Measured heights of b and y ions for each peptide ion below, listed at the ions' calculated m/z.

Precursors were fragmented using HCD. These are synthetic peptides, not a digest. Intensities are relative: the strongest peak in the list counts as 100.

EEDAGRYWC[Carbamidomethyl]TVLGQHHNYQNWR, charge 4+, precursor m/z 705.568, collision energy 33
175.12   42 = y(1);
259.09   12 = b(2);
361.20   13 = y(2);
509.24   17 = y(7)++;
577.77   25 = y(8)++;
603.30   17 = y(4);
670.31   64 = y(10)++;
726.85   100 = y(11)++;
766.36   32 = y(5);
776.38   46 = y(12)++;
792.37   23 = y(18)+++;
816.05   22 = y(19)+++;
826.91   53 = y(13)++;
854.39   58 = y(20)+++;
880.41   31 = y(6);
906.92   22 = y(14)++;
1017.46   38 = y(7)

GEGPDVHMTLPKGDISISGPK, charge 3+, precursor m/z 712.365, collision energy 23
187.07   34 = b(2);
244.09   14 = b(3);
244.17   3 = y(2);
388.22   4 = y(4);
456.17   9 = b(5);
549.81   71 = y(11)++;
555.24   19 = b(6);
588.34   9 = y(6);
606.35   14 = y(12)++;
656.88   13 = y(13)++;
660.32   5 = b(13)++;
692.30   14 = b(7);
717.84   12 = b(14)++;
722.40   36 = y(14)++;
790.93   93 = y(15)++;
816.45   4 = y(8);
823.34   4 = b(8);
840.46   39 = y(16)++;
873.47   47 = y(9);
897.97   17 = y(17)++;
946.50   39 = y(18)++;
975.01   100 = y(19)++;
1001.56   4 = y(10);
1037.47   36 = b(10);
1098.62   16 = y(11)

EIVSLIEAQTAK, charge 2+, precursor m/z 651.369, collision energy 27
147.11   5 = y(1);
218.15   5 = y(2);
243.13   100 = b(2);
319.20   14 = y(3);
342.20   21 = b(3);
380.71   4 = y(7)++;
429.23   14 = b(4);
437.26   5 = y(8)++;
447.26   11 = y(4);
480.77   2 = y(9)++;
518.29   30 = y(5);
530.31   6 = y(10)++;
542.32   9 = b(5);
647.34   73 = y(6);
655.40   3 = b(6);
760.42   96 = y(7);
784.45   1 = b(7);
855.48   1 = b(8);
873.50   30 = y(8);
960.54   81 = y(9);
983.54   1 = b(9);
1059.60   45 = y(10);
1172.69   1 = y(11)

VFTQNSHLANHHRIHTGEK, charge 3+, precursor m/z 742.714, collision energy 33
147.11   11 = y(1);
247.14   42 = b(2);
333.18   6 = y(3);
348.19   9 = b(3);
434.22   7 = y(4);
571.28   9 = y(5);
650.34   23 = y(11)++;
706.88   12 = y(12)++;
775.41   33 = y(13)++;
818.92   38 = y(14)++;
875.95   60 = y(15)++;
939.98   29 = y(16)++;
977.53   9 = y(8);
990.50   100 = y(17)++;
1064.03   11 = y(18)++;
1299.67   7 = y(11)

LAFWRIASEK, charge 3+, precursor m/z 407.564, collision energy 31
147.11   37 = y(1);
185.13   17 = b(2);
276.16   5 = y(2);
352.21   3 = y(6)++;
363.19   9 = y(3);
434.22   5 = y(4);
445.25   28 = y(7)++;
518.78   89 = y(8)++;
547.31   4 = y(5);
554.30   100 = y(9)++;
674.38   9 = b(5);
703.41   7 = y(6);
889.49   16 = y(7)

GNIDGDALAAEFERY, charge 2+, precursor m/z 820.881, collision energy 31
172.07   89 = b(2);
182.08   1 = y(1);
285.16   19 = b(3);
338.18   21 = y(2);
400.18   11 = b(4);
457.20   3 = b(5);
467.22   12 = y(3);
499.75   1 = y(8)++;
572.23   5 = b(6);
614.29   37 = y(4);
643.27   10 = b(7);
735.35   1 = y(13)++;
743.34   29 = y(5);
756.35   6 = b(8);
792.37   2 = y(14)++;
814.37   63 = y(6);
827.39   3 = b(9);
885.41   100 = y(7);
898.43   1 = b(10);
998.49   49 = y(8);
1027.47   1 = b(11);
1069.53   39 = y(9);
1184.56   13 = y(10);
1241.58   37 = y(11);
1356.61   44 = y(12);
1469.69   3 = y(13)

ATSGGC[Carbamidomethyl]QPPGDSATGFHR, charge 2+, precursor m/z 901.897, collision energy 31
175.12   7 = y(1);
312.18   4 = y(2);
374.17   2 = b(5);
516.27   5 = y(4);
522.75   5 = y(10)++;
534.20   3 = b(6);
571.27   32 = y(11)++;
617.32   4 = y(5);
662.26   9 = b(7);
688.35   2 = y(6);
759.31   2 = b(8);
775.38   16 = y(7);
815.85   3 = y(16)++;
890.41   2 = y(8);
947.43   5 = y(9);
1044.49   31 = y(10);
1141.54   100 = y(11);
1269.60   5 = y(12)

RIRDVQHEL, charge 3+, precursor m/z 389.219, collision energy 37
132.10   32 = y(1);
213.65   5 = b(3)++;
270.19   5 = b(2);
271.16   100 = b(4)++;
320.70   26 = b(5)++;
384.73   76 = b(6)++;
453.26   14 = b(7)++;
541.32   10 = b(4);
640.39   13 = b(5);
768.45   17 = b(6)